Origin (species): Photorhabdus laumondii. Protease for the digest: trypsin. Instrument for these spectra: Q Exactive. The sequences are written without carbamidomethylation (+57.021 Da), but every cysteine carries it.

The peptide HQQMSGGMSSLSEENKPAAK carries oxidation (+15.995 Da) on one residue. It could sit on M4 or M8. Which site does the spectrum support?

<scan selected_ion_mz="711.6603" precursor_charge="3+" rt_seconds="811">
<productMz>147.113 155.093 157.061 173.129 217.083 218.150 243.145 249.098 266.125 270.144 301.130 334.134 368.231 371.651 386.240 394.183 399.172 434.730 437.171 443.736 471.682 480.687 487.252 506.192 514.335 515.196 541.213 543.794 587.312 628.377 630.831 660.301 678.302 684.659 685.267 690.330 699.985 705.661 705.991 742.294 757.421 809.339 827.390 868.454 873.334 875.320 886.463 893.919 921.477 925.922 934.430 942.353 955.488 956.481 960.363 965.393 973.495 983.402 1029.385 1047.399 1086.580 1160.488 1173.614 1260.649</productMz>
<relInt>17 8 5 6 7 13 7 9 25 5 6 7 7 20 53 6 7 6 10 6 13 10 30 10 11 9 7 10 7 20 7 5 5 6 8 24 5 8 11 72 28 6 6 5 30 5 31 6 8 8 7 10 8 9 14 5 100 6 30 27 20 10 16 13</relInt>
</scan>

The position is M4, as in HQQM(+15.99)SGGMSSLSEENKPAAK. The evidence from b7 2+ at 371.651, b6 at 685.267 and b7 at 742.294 fits M4 and not M8.

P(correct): 99%
Ions assigned: 973.50 -> y9, 742.29 -> b7, 386.24 -> y4, 886.46 -> y8, 873.33 -> b8, 1029.39 -> b10-H2O, 487.25 -> y9 2+, 757.42 -> y7, 1047.40 -> b10, 266.13 -> b2, 690.33 -> parent-CH4SO 3+, 1086.58 -> y10, 371.65 -> b7 2+, 628.38 -> y6, 147.11 -> y1, 1173.61 -> y11, 960.36 -> b9, 1260.65 -> y12, 471.68 -> b9-H2O 2+, 218.15 -> y2, 705.99 -> parent-NH3 3+, 514.34 -> y5, 437.17 -> b8 2+, 1160.49 -> b11, 942.35 -> b9-H2O, 543.79 -> y10 2+, 480.69 -> b9 2+, 249.10 -> b2-NH3, 515.20 -> b10-H2O 2+, 685.27 -> b6, 705.66 -> parent-H2O 3+, 925.92 -> y18-NH3 2+, 955.49 -> y9-H2O, 630.83 -> y12 2+, 217.08 -> int SE, 587.31 -> y11 2+, 368.23 -> y4-H2O, 334.13 -> b6-H2O 2+, 243.15 -> int NK, 934.43 -> y18 2+, 434.73 -> y8-H2O 2+, 983.40 -> b10-CH4SO, 394.18 -> b3, 809.34 -> b8-CH4SO, 443.74 -> y8 2+, 868.45 -> y8-H2O, 678.30 -> b7-CH4SO